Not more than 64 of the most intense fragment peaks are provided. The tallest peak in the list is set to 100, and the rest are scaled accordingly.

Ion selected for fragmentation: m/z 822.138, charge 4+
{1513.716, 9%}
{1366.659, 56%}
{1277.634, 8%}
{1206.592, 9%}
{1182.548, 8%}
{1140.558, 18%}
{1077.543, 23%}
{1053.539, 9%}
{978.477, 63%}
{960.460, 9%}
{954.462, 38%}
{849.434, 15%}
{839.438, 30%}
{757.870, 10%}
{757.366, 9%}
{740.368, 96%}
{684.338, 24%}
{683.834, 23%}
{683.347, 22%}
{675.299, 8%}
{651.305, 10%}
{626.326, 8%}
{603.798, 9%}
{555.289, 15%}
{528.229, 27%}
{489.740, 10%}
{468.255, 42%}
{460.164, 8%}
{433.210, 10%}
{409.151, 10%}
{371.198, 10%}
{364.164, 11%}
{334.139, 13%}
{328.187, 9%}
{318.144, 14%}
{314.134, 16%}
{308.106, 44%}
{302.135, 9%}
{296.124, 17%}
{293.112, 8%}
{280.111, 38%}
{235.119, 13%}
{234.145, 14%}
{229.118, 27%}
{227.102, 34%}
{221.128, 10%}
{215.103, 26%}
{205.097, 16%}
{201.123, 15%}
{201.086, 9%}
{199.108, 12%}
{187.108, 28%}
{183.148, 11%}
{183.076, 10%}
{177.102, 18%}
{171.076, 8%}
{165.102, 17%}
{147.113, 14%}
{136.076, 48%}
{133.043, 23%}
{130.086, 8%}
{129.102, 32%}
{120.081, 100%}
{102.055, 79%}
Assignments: y1 +K (147.113), y2 +S (234.145), y4 +PH (468.255), y5 +S (555.289), y6 +A (626.326), y7 +G (683.347), y8 +G (740.368), y9 +V (839.438), y10 +D (954.462), y11 +V (1053.539), y12 +S (1140.558), y14 +PE (1366.659), y14²⁺ (683.834), y15 +F (1513.716), y15²⁺ (757.366), b2 +VD (215.103), b3 +I (328.187), b7 (849.434), b8 +E (978.477), b8²⁺ (489.740), b9 +V (1077.543), b10 +E (1206.592), b10²⁺ (603.798), b11 +A (1277.634), y1-H2O (129.102), y1-NH3 (130.086), y3-H2O²⁺ (177.102), b8-H2O (960.460), a2 (187.108), int(EA-H2O) (183.076), int(PE-CO) (199.108), int(EA) (201.086), int(DI-CO) (201.123), int(PE) (227.102), int(DI) (229.118), int(PH) (235.119), int(FC(cam)-CO) (280.111), int(YE) (293.112), int(PES-H2O) (296.124), int(SVD) (302.135), int(FC(cam)) (308.106), int(PES) (314.134), int(TFC(cam)) (409.151), int(PESVD) (528.229), imm E (102.055), imm F (120.081), imm C(cam) (133.043), imm Y (136.076), y14²⁺+i (684.338), y15²⁺+i (757.870)
Leading candidate: VDIKETYEVEASTFC(cam)FPESVDVGGASPHSK, 99%
PTMs: carbamidomethylation on C15 | Chemical formula: C144H217N35O51S | Intensity explained: 89% | Protein: Cerebral cavernous malformations 2 protein (CCM2, Q9BSQ5) | Residues whose order the peaks leave open: V1-D2, K4-Y7, S12-C15, P17-E18, P27-H28

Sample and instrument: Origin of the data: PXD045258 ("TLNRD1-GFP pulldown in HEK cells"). Organism: Homo sapiens. The sample: strain: HEK293T; material: cell lysate; genotype: transient expression of GFP-TLNRD1; treatment: GFP-TLNRD1 bait; medium: DMEM with 10% fetal bovine serum; extract: GFP-Trap pulldown. Proteins were subjected to digestion with trypsin. Spectra were acquired by HCD fragmentation; the instrument was Orbitrap Fusion Lumos.